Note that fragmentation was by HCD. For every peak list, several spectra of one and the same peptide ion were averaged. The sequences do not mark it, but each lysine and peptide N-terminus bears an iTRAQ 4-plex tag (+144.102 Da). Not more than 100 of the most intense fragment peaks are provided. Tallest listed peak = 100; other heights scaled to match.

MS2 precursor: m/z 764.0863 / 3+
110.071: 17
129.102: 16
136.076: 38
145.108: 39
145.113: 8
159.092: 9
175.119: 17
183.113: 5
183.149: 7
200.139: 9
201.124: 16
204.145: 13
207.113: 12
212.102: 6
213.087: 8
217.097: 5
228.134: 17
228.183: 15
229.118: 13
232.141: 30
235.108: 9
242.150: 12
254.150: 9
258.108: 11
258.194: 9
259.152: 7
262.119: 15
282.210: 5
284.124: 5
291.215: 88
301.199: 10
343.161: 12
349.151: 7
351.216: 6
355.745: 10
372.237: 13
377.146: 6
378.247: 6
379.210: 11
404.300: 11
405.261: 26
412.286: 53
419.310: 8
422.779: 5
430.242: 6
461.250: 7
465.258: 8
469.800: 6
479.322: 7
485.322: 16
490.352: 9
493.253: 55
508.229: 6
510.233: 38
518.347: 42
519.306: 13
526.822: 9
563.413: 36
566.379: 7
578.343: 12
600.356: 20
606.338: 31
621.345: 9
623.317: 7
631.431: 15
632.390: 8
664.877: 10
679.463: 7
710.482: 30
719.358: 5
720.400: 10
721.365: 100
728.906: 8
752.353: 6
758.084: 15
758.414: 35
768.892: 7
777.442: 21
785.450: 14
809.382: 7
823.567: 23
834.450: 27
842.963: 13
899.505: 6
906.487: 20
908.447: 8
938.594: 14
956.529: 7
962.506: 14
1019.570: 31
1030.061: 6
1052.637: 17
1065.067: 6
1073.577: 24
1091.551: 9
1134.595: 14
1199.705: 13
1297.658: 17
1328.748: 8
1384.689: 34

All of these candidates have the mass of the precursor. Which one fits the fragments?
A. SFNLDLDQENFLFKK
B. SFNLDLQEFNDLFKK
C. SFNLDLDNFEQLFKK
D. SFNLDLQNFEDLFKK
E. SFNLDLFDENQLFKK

Option B: SFNLDLQEFNDLFKK. In terms of matched b and y ions, the counts are 19 for A, 29 for B, 19 for C, 24 for D and 19 for E.

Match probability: 99%
Ions assigned: 291.215 = y1; 563.413 = y2; 282.210 = y2 2+; 710.482 = y3; 355.745 = y3 2+; 823.567 = y4; 412.286 = y4 2+; 938.594 = y5; 469.800 = y5 2+; 1052.637 = y6; 526.822 = y6 2+; 1199.705 = y7; 600.356 = y7 2+; 1328.748 = y8; 664.877 = y8 2+; 728.906 = y9 2+; 785.450 = y10 2+; 842.963 = y11 2+; 899.505 = y12 2+; 956.529 = y13 2+; 1030.061 = y14 2+; 232.141 = b1; 379.210 = b2; 493.253 = b3; 606.338 = b4; 721.365 = b5; 834.450 = b6; 962.506 = b7; 1091.551 = b8; 720.400 = y9-NH3 2+; 204.145 = a1; 351.216 = a2; 465.258 = a3; 578.343 = a4; 758.084 = p-H2O 3+; 758.414 = p-NH3 3+; 200.139 = internal NL-CO; 201.124 = internal LD-CO; 228.134 = internal NL; 229.118 = internal LD; 242.150 = internal LQ; 258.108 = internal QE; 262.119 = internal FN; 343.161 = internal NLD; 377.146 = internal FND; 145.108 = whole tag